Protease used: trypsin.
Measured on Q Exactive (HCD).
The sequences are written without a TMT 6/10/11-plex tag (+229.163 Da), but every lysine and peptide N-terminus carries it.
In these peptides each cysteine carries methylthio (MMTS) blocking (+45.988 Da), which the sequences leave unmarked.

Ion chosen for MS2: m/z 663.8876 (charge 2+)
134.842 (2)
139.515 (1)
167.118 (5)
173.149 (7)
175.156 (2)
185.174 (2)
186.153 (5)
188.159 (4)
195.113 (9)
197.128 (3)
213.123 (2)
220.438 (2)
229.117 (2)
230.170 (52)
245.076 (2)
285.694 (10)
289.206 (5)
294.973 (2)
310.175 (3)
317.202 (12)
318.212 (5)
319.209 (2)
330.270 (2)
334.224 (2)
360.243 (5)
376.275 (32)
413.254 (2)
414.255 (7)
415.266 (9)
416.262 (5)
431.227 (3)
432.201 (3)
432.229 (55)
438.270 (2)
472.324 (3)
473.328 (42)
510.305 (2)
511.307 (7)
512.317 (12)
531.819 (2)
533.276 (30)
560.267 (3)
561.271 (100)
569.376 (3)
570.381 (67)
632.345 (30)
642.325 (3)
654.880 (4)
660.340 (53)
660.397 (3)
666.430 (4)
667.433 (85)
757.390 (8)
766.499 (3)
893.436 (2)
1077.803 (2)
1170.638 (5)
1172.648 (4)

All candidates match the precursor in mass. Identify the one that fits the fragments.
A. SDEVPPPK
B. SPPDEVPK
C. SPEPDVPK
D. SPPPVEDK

A, peptide SDEVPPPK.

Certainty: 99%
Annotated peaks: [(376.275, "y1"), (473.328, "y2"), (570.381, "y3"), (667.433, "y4"), (334.224, "y4²⁺"), (766.499, "y5"), (317.202, "b1"), (432.229, "b2"), (561.271, "b3"), (660.340, "b4"), (757.390, "b5"), (642.325, "b4-H2O"), (289.206, "a1"), (533.276, "a3"), (632.345, "a4"), (654.880, "precursor-H2O²⁺"), (167.118, "internal PP-CO"), (195.113, "internal PP"), (197.128, "internal VP"), (229.117, "internal EV"), (245.076, "internal DE"), (230.170, "intact tag")]